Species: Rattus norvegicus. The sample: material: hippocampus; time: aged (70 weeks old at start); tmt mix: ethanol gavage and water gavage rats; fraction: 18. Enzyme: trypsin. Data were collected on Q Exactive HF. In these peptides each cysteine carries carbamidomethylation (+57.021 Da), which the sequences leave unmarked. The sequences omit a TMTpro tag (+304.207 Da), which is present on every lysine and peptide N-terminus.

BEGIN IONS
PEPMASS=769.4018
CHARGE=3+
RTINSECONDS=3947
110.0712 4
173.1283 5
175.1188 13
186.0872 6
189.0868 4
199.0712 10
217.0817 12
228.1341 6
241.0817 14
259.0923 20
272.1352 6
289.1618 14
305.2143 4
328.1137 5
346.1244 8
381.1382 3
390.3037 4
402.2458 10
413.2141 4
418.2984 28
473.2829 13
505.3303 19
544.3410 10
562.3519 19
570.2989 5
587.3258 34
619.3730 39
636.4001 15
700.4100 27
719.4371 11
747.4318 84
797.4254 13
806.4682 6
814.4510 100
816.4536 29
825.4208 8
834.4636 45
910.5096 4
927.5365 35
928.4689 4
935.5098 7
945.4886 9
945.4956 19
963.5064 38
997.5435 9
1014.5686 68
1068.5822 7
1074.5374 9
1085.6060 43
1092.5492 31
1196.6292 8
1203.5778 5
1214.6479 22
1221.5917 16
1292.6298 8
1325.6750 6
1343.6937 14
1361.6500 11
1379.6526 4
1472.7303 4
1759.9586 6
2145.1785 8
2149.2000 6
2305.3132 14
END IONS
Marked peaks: y1 = 175.12, y2 = 289.16, y3 = 402.25, y4 = 473.28, y5 = 587.33, y6 = 700.41, y7 = 814.45, y8 = 927.54, y9 = 1014.57, y10 = 1085.61, y11 = 1214.65, y12 = 1343.69, y13 = 1472.73, b1 = 418.30, b2 = 505.33, b3 = 562.35, b4 = 619.37, b5 = 747.43, b6 = 834.46, b7 = 963.51, b8 = 1092.55, b9 = 1221.59, b10 = 1292.63, b11 = 1379.65, y2-NH3 = 272.14, y5-NH3 = 570.30, y7-NH3 = 797.43, y8-NH3 = 910.51, y9-NH3 = 997.54, y10-NH3 = 1068.58, y11-H2O = 1196.63, y12-H2O = 1325.68, b3-H2O = 544.34, b6-H2O = 816.45, b7-H2O = 945.50, b8-H2O = 1074.54, b9-H2O = 1203.58, b11-H2O = 1361.65, a1 = 390.30, a5 = 719.44, a6 = 806.47, a7 = 935.51, int. GQ = 186.09, int. SE-CO = 189.09, int. SE-H2O = 199.07, int. SE = 217.08, int. LN = 228.13, int. EE-H2O = 241.08, int. EE = 259.09, int. SEE-H2O = 328.11, int. SEE = 346.12, int. NLNA = 413.21, cleaved tag = 305.21
Rank 1: LSGGQSEEEASLNLNAINR
Estimated confidence: 99%
Not ruled out: none in contention
Modified residues: only the fixed ones; Formula: C89[13C]7H161N27[15N]2O36; Calculated mass: 2305.1835 Da; Precursor mass error: +0.0 ppm; Intensity explained: 92%; Cleavages seen: 18 of 18; Neutral mass: 2305.184 Da; Residues whose order the peaks leave open: none